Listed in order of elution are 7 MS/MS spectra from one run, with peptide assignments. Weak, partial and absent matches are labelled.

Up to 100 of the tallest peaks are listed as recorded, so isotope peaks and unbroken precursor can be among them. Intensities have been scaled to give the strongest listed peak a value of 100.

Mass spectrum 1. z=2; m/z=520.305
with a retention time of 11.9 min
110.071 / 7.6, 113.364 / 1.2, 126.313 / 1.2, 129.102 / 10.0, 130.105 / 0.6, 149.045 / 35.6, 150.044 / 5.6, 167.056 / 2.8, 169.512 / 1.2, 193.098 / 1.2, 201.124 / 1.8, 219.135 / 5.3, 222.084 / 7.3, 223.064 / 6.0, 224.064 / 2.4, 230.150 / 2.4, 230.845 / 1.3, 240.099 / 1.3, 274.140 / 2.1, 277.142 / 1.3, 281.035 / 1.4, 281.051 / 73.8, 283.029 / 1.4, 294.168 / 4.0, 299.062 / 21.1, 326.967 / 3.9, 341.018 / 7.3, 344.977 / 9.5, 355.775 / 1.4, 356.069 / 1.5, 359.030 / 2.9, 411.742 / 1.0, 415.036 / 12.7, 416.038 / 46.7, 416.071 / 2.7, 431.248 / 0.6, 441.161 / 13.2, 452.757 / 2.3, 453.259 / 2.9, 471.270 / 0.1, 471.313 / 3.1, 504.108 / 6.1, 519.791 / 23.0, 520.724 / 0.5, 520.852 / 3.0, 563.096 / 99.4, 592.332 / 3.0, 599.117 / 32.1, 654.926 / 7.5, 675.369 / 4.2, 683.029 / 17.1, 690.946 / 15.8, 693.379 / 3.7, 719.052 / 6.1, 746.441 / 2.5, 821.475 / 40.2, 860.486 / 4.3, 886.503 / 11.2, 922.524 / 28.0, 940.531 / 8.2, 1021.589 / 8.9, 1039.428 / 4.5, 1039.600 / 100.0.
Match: HRIGQTKTV [probable, 90%]
Modified residues: none
Monoisotopic mass: 1038.5934 Da
Explained intensity: 28%
Protein match: SWI/SNF-related matrix-associated actin-dependent regulator of chromatin subfamily A member 5 (SMARCA5, O60264)
Annotated peaks: 1039.600 (precursor), 821.475 (b7), 922.524 (b8), 110.071 (immonium H), 219.135 (y2), 675.369 (b6-H2O), 294.168 (b2), 693.379 (b6), 592.332 (b5), 746.441 (y7), 452.757 (b8-H2O^2), 201.124 (y2-H2O), 277.142 (b2-NH3), 431.248 (y4-NH3)

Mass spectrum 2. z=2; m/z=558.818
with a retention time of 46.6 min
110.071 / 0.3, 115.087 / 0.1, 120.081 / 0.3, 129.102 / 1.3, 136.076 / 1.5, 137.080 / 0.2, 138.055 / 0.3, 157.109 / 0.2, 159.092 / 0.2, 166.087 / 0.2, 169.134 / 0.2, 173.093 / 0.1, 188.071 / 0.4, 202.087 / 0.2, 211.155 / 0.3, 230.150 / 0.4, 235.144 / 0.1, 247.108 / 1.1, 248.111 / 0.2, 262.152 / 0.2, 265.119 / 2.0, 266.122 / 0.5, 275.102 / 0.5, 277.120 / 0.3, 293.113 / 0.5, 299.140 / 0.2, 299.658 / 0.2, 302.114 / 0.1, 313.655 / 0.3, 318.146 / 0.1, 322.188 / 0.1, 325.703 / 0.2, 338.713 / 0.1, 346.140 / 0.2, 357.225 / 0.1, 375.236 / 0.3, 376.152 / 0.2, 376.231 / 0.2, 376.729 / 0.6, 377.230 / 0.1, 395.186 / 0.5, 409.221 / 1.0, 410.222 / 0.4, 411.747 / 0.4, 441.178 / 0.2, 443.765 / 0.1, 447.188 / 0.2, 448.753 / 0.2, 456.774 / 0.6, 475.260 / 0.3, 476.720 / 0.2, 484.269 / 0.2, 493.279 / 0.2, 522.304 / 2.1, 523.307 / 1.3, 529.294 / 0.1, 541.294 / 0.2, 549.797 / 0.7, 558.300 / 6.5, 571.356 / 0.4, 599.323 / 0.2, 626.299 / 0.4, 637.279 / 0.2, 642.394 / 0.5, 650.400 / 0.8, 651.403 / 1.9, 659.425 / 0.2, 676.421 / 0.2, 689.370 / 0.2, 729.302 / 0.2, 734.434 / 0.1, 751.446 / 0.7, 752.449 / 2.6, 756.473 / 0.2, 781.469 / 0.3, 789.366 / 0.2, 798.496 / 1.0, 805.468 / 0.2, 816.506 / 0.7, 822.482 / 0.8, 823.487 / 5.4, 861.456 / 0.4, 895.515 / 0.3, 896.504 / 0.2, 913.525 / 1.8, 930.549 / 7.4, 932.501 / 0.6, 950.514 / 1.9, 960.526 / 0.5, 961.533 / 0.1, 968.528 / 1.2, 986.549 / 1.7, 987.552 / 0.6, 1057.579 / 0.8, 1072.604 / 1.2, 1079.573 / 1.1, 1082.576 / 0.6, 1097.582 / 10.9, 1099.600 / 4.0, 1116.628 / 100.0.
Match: RVTTIARNW [uncertain, 60%] / something else [uncertain, 40%]
Annotated peaks: 1116.628 (precursor), 798.496 (b7), 456.774 (b8^2), 960.526 (y8), 642.394 (b6), 861.456 (y7), 571.356 (b5), 781.469 (b7-NH3), 895.515 (b8-NH3), 159.092 (immonium W), 961.533 (y8 13C), 357.225 (b3), 302.114 (y2-NH3)
Probable co-eluting peptide: EYATKISRF, 2+, precursor 557.80. Ions: 166.087 (y1), 293.113 (b2), 322.188 (y2), 409.221 (y3), 522.304 (y4), 650.400 (y5), 751.446 (y6), 822.482 (y7)

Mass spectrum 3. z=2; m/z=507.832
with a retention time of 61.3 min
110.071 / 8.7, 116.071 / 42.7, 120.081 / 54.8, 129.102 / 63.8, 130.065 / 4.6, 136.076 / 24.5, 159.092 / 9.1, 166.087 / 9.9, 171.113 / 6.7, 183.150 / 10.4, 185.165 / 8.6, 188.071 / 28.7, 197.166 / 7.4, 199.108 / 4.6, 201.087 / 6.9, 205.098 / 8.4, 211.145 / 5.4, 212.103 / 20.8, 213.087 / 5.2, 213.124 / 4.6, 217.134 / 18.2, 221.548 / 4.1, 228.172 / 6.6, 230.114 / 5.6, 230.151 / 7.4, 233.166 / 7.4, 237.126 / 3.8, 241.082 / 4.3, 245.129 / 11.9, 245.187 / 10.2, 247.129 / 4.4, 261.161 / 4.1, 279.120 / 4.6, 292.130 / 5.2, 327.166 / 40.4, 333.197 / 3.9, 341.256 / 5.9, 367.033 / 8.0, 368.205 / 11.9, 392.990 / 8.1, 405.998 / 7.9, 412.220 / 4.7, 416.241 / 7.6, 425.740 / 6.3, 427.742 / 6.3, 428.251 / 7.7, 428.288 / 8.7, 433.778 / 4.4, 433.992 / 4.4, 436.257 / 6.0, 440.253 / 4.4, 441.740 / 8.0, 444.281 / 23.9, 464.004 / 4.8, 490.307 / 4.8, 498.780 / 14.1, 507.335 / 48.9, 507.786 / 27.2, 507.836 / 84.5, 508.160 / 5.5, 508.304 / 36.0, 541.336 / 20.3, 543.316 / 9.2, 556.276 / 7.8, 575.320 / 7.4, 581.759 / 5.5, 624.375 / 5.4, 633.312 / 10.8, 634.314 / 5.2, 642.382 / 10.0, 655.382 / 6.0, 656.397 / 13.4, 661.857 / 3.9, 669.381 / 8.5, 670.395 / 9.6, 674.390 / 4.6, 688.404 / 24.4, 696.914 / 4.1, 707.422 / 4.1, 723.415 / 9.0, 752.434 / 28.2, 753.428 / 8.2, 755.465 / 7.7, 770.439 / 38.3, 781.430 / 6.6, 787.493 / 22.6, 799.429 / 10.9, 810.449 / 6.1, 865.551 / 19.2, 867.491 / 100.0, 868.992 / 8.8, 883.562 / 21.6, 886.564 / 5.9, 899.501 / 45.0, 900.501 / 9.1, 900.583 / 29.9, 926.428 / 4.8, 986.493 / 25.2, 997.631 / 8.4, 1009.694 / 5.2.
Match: KVLEATKLL [probable, 90%]
Modified residues: none
Monoisotopic mass: 1013.6485 Da
Explained intensity: 17%
Annotated peaks: 507.836 (precursor^2), 787.493 (y7), 883.562 (b8), 541.336 (b5), 865.551 (b8-H2O), 656.397 (y6-H2O), 245.187 (y2), 642.382 (b6), 228.172 (b2), 341.256 (b3), 886.564 (y8), 211.145 (b2-NH3), 624.375 (b6-H2O), 433.778 (b8-NH3^2)

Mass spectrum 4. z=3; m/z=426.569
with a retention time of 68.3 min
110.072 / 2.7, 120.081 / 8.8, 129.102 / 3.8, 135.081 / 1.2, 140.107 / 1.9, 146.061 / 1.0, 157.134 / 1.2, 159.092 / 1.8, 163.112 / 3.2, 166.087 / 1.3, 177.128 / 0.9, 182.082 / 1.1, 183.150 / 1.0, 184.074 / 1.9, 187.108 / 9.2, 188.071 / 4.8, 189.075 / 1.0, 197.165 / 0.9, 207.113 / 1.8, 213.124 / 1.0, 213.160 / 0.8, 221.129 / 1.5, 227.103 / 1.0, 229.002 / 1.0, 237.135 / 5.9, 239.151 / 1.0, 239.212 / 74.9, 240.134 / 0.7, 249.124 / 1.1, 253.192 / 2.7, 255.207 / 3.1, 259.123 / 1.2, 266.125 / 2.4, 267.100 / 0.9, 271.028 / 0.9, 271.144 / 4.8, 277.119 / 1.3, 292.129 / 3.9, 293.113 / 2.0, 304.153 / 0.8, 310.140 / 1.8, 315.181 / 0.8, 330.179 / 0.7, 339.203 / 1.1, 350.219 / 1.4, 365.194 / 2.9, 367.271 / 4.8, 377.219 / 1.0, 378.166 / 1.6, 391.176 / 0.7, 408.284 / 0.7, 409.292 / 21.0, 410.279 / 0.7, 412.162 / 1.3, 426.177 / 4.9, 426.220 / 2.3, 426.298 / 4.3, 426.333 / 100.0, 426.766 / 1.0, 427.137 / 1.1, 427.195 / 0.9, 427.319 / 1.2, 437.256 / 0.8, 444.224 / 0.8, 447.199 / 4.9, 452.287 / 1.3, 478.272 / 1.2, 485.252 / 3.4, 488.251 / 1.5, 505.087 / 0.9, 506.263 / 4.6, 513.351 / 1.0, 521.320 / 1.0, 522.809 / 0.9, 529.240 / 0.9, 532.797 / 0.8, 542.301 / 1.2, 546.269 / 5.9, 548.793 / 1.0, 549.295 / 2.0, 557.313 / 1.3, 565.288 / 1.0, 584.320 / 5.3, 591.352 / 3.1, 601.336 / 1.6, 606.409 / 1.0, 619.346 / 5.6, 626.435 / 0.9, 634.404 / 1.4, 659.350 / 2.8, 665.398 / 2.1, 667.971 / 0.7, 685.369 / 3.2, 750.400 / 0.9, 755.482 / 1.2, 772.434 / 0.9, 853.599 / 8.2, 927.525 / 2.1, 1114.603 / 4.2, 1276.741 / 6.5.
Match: KTFEIIVHQY [secure, 99%]
Modified residues: none
Monoisotopic mass: 1276.6816 Da
Explained intensity: 13%
Protein match: Interferon-induced GTP-binding protein Mx2 (MX2, P20592)
Annotated peaks: 120.081 (immonium F), 546.269 (y4), 619.346 (b5), 447.199 (y3), 506.263 (b4), 292.129 (y2-H2O), 591.352 (a5), 659.350 (y5), 110.072 (immonium H), 293.113 (y2-NH3), 310.140 (y2), 601.336 (b5-H2O), 488.251 (b4-H2O), 182.082 (y1), 213.124 (b2-NH3), 377.219 (b3), 772.434 (y6), 529.240 (y4-NH3), 330.179 (y5^2)

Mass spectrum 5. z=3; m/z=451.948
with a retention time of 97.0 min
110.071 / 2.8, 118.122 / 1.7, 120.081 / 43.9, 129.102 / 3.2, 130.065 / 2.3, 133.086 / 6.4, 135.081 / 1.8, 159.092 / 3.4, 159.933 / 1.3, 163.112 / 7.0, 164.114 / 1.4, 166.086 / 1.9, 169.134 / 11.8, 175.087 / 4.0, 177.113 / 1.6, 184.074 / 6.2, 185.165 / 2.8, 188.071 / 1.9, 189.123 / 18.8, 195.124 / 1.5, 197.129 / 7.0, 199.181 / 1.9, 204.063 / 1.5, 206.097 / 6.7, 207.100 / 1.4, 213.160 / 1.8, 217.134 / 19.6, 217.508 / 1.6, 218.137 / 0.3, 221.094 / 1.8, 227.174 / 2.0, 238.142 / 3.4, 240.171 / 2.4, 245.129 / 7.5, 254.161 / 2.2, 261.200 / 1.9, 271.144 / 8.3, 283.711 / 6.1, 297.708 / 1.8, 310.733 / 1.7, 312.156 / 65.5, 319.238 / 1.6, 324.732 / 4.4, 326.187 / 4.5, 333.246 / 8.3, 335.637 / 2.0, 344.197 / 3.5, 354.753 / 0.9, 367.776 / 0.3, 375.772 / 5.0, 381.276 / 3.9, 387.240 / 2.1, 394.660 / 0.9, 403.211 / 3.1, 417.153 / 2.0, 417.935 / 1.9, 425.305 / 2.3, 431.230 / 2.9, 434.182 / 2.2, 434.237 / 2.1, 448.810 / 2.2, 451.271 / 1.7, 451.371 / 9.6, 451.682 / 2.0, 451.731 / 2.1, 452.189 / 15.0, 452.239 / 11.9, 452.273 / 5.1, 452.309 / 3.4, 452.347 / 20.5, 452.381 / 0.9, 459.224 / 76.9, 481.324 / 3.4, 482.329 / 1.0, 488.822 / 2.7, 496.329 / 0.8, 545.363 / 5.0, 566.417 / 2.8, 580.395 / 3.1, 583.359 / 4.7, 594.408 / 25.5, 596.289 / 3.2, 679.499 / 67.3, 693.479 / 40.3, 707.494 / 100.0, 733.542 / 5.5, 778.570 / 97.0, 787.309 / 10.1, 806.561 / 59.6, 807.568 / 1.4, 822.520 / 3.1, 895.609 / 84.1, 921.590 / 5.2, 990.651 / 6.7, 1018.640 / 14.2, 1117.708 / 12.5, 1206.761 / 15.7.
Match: FPVDPRKVLIVA [probable, 90%]
Modified residues: none
Monoisotopic mass: 1352.8180 Da
Explained intensity: 45%
Protein match: BTB/POZ domain-containing protein KCTD3 (KCTD3, Q9Y597)
Annotated peaks: 707.494 (internal-PRKVLI), 895.609 (y8), 459.224 (b4), 312.156 (internal-PVD), 120.081 (immonium F), 594.408 (internal-PRKVL), 217.134 (a2), 189.123 (y2), 1206.761 (y11), 245.129 (b2), 583.359 (b10^2), 326.187 (b3-H2O), 344.197 (b3), 481.324 (internal-PRKV), 431.230 (a4), 482.329 (internal-PRKV 13C), 218.137 (a2 13C)

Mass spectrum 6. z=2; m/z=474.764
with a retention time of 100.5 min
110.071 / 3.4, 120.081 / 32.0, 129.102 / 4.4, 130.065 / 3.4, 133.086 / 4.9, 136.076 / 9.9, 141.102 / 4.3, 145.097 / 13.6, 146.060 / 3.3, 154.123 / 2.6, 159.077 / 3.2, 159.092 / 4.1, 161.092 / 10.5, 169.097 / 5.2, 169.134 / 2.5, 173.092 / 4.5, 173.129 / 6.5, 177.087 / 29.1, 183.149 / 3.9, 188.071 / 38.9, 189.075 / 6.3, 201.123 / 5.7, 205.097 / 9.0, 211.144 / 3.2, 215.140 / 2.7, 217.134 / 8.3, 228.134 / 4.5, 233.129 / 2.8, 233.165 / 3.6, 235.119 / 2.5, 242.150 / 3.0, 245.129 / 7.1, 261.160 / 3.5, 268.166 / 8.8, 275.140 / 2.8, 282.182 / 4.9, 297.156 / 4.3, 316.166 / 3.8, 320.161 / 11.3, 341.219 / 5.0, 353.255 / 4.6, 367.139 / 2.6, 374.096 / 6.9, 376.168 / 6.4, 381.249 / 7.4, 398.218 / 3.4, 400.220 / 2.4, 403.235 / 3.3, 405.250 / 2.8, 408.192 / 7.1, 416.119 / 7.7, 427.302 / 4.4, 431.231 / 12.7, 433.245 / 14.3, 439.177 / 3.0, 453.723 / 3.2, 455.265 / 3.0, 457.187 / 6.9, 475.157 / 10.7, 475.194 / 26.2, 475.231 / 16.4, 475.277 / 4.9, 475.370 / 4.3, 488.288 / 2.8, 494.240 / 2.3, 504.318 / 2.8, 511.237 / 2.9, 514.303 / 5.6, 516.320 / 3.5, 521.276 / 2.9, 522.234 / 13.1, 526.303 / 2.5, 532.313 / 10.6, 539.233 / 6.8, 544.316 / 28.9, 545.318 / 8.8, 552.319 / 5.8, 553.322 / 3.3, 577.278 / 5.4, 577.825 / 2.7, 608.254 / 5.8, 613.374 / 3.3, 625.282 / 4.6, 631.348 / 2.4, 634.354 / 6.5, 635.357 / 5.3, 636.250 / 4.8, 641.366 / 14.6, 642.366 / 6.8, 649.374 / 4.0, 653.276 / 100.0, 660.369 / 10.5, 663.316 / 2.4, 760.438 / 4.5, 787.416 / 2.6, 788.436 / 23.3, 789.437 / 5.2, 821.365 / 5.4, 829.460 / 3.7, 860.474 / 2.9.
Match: LPAVYPFAA [secure, 98%]
Modified residues: none
Monoisotopic mass: 947.5117 Da
Explained intensity: 23%
Protein match: Ras GTPase-activating-like protein IQGAP2 (IQGAP2, Q13576)
Annotated peaks: 120.081 (immonium F), 544.316 (b5), 788.436 (b7), 641.366 (b6), 161.092 (y2), 136.076 (immonium Y), 545.318 (b5 13C), 381.249 (b4), 642.366 (b6 13C), 789.437 (b7 13C), 282.182 (b3), 353.255 (a4), 760.438 (a7), 183.149 (a2), 516.320 (a5), 613.374 (a6), 211.144 (b2), 526.303 (b5-H2O)

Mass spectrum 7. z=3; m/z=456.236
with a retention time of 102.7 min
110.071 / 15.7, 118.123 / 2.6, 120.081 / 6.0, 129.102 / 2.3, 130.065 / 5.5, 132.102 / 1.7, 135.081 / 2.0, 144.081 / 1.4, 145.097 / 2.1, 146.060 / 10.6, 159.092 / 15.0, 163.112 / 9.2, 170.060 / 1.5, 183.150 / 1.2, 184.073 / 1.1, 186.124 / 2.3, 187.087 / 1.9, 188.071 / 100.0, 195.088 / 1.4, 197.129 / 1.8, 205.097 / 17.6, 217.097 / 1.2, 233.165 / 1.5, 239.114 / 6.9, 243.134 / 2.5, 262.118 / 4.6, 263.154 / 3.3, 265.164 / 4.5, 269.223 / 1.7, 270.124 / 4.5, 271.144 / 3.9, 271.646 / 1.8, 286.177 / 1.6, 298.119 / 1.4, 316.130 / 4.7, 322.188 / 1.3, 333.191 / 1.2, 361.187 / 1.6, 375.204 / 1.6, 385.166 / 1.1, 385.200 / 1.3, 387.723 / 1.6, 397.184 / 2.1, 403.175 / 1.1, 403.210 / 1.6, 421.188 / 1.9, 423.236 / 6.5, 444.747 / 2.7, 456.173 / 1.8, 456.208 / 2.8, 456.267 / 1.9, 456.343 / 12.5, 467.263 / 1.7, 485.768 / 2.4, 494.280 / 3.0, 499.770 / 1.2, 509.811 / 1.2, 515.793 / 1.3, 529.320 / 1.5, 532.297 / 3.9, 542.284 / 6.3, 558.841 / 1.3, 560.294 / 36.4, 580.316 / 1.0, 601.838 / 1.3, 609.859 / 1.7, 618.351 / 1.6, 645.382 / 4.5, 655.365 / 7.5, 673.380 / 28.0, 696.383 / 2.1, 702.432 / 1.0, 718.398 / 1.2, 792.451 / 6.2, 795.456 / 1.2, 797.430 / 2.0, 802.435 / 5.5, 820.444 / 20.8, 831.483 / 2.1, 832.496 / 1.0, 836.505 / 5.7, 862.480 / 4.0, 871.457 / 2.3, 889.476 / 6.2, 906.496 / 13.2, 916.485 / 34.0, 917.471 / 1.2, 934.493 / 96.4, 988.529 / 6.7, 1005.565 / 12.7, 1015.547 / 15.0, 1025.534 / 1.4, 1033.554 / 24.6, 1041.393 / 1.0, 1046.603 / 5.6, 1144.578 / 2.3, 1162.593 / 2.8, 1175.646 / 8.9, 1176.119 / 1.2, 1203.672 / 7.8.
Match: HTIAHLFNVEW [secure, 99%]
Modified residues: none
Monoisotopic mass: 1365.6830 Da
Explained intensity: 59%
Protein match: NADPH oxidase 2 (CYBB, P04839)
Annotated peaks: 934.493 (b8), 560.294 (b5), 916.485 (b8-H2O), 673.380 (b6), 1033.554 (b9), 820.444 (b7), 205.097 (y1), 110.071 (immonium H), 1015.547 (b9-H2O), 159.092 (immonium W), 906.496 (a8), 1005.565 (a9), 655.365 (b6-H2O), 239.114 (b2), 423.236 (b4), 542.284 (b5-H2O), 792.451 (a7), 120.081 (immonium F), 802.435 (b7-H2O), 316.130 (y2-H2O), 262.118 (internal-FN), 645.382 (a6), 532.297 (a5), 1162.593 (b10), 1144.578 (b10-H2O), 187.087 (y1-H2O), 286.177 (internal-TIA), 361.187 (internal-FNV), 375.204 (internal-LFN), 322.188 (internal-IAH), 917.471 (b8-NH3)

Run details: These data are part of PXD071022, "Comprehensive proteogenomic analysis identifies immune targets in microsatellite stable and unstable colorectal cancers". The material is from Homo sapiens. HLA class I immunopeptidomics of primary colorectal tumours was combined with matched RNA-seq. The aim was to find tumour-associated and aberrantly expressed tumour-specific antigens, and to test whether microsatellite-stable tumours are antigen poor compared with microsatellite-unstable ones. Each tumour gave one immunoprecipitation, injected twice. Experimental condition: material: primary tumor tissue (colon); clinical group: colorectal adenocarcinoma; extract: HLA class I peptides (W6/32 immunoprecipitation). Digestion protocol: none (no protease). Measurements were performed with Orbitrap Ascend as the instrument.